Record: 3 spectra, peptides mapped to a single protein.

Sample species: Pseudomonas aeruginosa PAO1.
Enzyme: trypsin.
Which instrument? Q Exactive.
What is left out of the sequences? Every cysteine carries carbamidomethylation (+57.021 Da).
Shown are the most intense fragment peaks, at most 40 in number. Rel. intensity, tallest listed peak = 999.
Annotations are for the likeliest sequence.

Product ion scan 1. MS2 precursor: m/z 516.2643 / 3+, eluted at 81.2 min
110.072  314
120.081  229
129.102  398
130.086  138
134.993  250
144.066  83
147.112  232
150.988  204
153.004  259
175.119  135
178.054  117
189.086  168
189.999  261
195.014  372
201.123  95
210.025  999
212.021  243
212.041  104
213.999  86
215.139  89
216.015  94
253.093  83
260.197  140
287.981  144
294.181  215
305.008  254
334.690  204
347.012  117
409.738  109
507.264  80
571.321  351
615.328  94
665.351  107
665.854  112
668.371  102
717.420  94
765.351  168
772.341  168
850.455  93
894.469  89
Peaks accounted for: 147.112 y1 | 294.181 y2 | 665.351 y5 | 615.328 y10(2+) | 665.854 y11(2+) | 129.102 y1-H2O | 130.086 y1-NH3 | 189.086 a2 | 110.072 imm(H) | 120.081 imm(F)
ID: DTTHLEGKELEFK
P(correct): 99%
Other possibilities: none

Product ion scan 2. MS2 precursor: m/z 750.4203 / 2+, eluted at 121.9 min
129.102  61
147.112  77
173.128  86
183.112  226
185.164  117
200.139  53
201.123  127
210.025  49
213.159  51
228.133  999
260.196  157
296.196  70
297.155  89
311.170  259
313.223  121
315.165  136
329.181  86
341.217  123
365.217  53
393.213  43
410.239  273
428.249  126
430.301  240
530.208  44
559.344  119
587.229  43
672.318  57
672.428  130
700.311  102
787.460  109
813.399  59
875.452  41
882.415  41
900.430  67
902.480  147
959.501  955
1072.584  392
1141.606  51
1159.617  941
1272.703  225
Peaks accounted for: 147.112 y1 | 260.196 y2 | 430.301 y4 | 559.344 y5 | 672.428 y6 | 787.460 y7 | 902.480 y8 | 959.501 y9 | 1072.584 y10 | 1159.617 y11 | 1272.703 y12 | 228.133 b3 | 341.217 b4 | 428.249 b5 | 129.102 y1-H2O | 1141.606 y11-H2O | 410.239 b5-H2O | 200.139 a3 | 313.223 a4 | 173.128 internal IS-CO | 183.112 internal IS-H2O | 185.164 internal VI-CO | 201.123 internal IS | 213.159 internal VI
ID: GAVISLGDDIEGILK
P(correct): 99%
Other possibilities: none

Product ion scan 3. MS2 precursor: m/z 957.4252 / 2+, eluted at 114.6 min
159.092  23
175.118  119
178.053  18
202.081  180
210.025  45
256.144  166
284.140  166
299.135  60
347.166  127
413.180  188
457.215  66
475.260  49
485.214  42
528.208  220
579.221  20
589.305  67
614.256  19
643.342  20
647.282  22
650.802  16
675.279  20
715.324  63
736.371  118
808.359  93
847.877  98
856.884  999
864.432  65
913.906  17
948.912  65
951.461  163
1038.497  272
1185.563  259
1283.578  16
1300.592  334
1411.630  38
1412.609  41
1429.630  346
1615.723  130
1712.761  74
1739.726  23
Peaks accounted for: 175.118 y1 | 347.166 y3 | 475.260 y4 | 589.305 y5 | 736.371 y6 | 864.432 y7 | 951.461 y8 | 1038.497 y9 | 1185.563 y10 | 1300.592 y11 | 650.802 y11(2+) | 1429.630 y12 | 715.324 y12(2+) | 1615.723 y13 | 808.359 y13(2+) | 1712.761 y14 | 856.884 y14(2+) | 913.906 y15(2+) | 202.081 b2 | 299.135 b3 | 485.214 b4 | 614.256 b5 | 1739.726 b15 | 1411.630 y12-H2O | 1412.609 y12-NH3 | 847.877 y14-H2O(2+) | 948.912 precursor-NH3(2+) | 256.144 internal PW-CO | 284.140 internal PW | 413.180 internal PWE | 528.208 internal PWED | 675.279 internal PWEDF | 159.092 imm(W)
ID: SNPWEDFSSQFNKGDR
P(correct): 99%
Other possibilities: none

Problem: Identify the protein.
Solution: Small ribosomal subunit protein bS1 (rpsA, Q9HZ71).

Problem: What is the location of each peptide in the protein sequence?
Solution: DTTHLEGKELEFK (143-155), SNPWEDFSSQFNKGDR (351-366), GAVISLGDDIEGILK (465-479).

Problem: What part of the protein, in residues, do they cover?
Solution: Out of 559 residues, 44; that is 8%.